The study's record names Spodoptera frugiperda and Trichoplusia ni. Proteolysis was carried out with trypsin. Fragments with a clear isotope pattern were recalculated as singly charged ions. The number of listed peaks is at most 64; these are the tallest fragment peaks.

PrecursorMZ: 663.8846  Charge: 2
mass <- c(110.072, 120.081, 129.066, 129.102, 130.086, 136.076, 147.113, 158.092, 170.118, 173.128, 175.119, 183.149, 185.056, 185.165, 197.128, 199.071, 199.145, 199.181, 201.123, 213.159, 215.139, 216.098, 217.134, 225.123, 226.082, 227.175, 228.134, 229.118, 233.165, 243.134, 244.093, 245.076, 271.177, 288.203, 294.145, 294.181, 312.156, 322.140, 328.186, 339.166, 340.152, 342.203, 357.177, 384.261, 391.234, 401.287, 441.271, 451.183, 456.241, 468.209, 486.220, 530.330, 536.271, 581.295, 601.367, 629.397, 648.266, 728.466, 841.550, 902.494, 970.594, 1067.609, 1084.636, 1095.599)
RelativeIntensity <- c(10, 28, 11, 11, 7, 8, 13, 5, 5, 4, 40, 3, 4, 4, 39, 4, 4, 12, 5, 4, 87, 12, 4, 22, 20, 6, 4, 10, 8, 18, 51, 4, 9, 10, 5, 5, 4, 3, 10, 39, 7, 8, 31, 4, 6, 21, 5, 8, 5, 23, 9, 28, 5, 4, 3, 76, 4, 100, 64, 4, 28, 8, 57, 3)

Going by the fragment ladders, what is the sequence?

The neutral mass calculated from the precursor m/z 663.8846 and charge 2+ is 1325.755 Da.

For the y series, read from the C-terminus and start from water plus a proton (19.018):
y1 175.119: +156.101 = R
y2 288.203: +113.084 = L/I
y3 401.287: +113.084 = L/I
y4 530.330: +129.043 = E
y5 629.397: +99.067 = V
y6 728.466: +99.069 = V
y7 841.550: +113.084 = L/I
y8 970.594: +129.044 = E
y9 1084.636: +114.042 = N
Mass difference, last y ion to MH+: 242.13 = a gap consistent with E + L/I, or K + N

b ladder (N-terminus first), start = proton (1.007):
b2 243.134: +242.127 = a gap consistent with E + L/I, or K + N
b3 357.177: +114.043 = N
b4 486.220: +129.043 = E

Together the steps give [242.127 Da]NELVVELLR, with each open stretch written as its mass. I and L are not distinguished.

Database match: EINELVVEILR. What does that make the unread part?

The gap of 242.127 is EI, calculated 242.127.
Calculated mass 1325.755 Da; observed 1325.755 Da.

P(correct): 0.99
Assigned peaks:
728.466  y6
215.139  a2
629.397  y5
841.550  y7
1084.636  y9
244.093  int. NE
175.119  y1
339.166  b3-H2O
357.177  b3
530.330  y4
970.594  y8
468.209  b4-H2O
225.123  b2-H2O
401.287  y3
226.082  int. NE-H2O
243.134  b2
199.181  int. IL-CO
216.098  int. NE-CO
328.186  int. VVE
229.118  int. VE
288.203  y2
486.220  b4
271.177  y2-NH3
342.203  int. ELV
1067.609  y9-NH3
340.152  b3-NH3
227.175  int. IL
441.271  int. ELVV
158.092  y1-NH3
201.123  int. VE-CO
228.134  int. IN
185.165  int. LV-CO
384.261  y3-NH3
199.145  int. VV
213.159  int. LV
581.295  b5-H2O